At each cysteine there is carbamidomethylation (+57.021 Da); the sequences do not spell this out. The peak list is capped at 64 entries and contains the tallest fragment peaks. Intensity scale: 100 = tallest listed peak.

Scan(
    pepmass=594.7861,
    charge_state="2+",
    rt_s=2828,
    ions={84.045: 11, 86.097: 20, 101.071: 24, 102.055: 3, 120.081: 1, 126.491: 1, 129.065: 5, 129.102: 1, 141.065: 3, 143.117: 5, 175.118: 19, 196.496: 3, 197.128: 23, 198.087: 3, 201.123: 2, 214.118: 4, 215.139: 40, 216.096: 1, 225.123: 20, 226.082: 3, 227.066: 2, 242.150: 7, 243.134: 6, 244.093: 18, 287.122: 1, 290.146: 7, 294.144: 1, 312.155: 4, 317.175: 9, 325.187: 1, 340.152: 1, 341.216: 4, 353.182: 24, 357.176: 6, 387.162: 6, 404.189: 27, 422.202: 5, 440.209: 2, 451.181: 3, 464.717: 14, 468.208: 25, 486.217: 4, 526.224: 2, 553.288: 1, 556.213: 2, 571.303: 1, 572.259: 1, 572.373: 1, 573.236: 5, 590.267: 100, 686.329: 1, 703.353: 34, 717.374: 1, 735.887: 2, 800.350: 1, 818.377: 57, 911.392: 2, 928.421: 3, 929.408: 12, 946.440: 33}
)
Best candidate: ELQDIWNDR (confidence 99%)
PTMs: none
Monoisotopic mass: 1187.5571 Da
Precursor error: +0.5 ppm
Cleavages seen: 7 of 8
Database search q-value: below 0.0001
Source protein: Ubiquitin-conjugating enzyme E2 1 (SMACR_03927, A0A8S9A346)
Position in protein: 12-20
Taxon: Sordaria macrospora
Observed mass: 1187.558 Da
Order not fixed by the main ion series: E1-L2
Explained peaks: imm. E-H2O at 84.05 | imm. L/I at 86.10 | imm. Q at 101.07 | a1 at 102.06 | y1 at 175.12 | a2 at 215.14 | QD-CO internal at 216.10 | b2-H2O at 225.12 | LQ internal at 242.15 | b2 at 243.13 | QD internal at 244.09 | y4-NH3++ at 287.12 | y2 at 290.15 | b3-H2O at 353.18 | LQD internal at 357.18 | y3-NH3 at 387.16 | y3 at 404.19 | y7-H2O++ at 464.72 | b4-H2O at 468.21 | b4 at 486.22 | y4-H2O at 572.26 | y4-NH3 at 573.24 | y4 at 590.27 | y5-NH3 at 686.33 | y5 at 703.35 | y6 at 818.38 | y7-H2O at 928.42 | y7-NH3 at 929.41 | y7 at 946.44

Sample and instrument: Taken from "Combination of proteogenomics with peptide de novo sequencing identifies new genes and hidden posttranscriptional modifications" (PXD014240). Sample origin: Sordaria macrospora. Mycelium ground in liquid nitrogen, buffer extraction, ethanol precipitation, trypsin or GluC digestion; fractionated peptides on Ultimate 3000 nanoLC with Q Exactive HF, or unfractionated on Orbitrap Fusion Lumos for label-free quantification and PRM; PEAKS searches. Conditions of this sample: strain: R19027 (wild type); genotype: wild type; genome: PRJNA391581; material: mycelium; time: 7 days; medium: BMM liquid medium; method: trypsin digestion, pH 8. Digestion enzyme: trypsin.